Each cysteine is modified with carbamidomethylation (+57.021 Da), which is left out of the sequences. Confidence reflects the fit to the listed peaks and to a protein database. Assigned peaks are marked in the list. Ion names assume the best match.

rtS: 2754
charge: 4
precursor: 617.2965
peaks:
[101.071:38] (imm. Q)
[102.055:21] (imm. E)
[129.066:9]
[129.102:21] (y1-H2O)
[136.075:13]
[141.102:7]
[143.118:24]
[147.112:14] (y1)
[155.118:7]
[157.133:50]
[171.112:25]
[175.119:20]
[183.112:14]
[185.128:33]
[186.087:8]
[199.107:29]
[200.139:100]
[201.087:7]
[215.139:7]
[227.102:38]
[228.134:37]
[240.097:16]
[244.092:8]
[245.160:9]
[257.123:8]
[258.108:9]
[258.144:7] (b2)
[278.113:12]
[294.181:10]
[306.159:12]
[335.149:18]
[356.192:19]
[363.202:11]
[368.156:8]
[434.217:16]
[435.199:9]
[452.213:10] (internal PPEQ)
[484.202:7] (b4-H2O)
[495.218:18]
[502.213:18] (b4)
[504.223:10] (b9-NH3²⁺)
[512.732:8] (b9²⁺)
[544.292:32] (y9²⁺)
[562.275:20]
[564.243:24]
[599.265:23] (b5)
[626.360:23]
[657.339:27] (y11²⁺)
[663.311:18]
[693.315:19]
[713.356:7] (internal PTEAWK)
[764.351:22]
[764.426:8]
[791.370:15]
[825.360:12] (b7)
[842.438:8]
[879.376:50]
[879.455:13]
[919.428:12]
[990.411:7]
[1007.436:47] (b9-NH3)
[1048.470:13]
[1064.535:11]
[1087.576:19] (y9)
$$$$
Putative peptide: KEDEPPEQAEPEPTEAWKVEK
Estimated probability: 90%
Theoretical neutral mass: 2465.1598 Da; Error: -1.2 ppm; Matched intensity: 27%; Cleavages seen: 8 of 20; Source protein: Protein 4.1 (EPB41, P11171); Residues: 598-618; Protein's organism: Homo sapiens; Measured neutral mass: 2465.157 Da; Residues whose order the peaks leave open: K1-E2, D3-E4, P6-E7, Q8-A9, P11-E12, P13-E20

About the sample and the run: The sample under study is from Homo sapiens. Sample details: method: strong cation exchange fractionation; extract: strong cation exchange peptide fraction; fraction: SCX fraction 4. enzyme=trypsin. MS2 fragmentation method: HCD.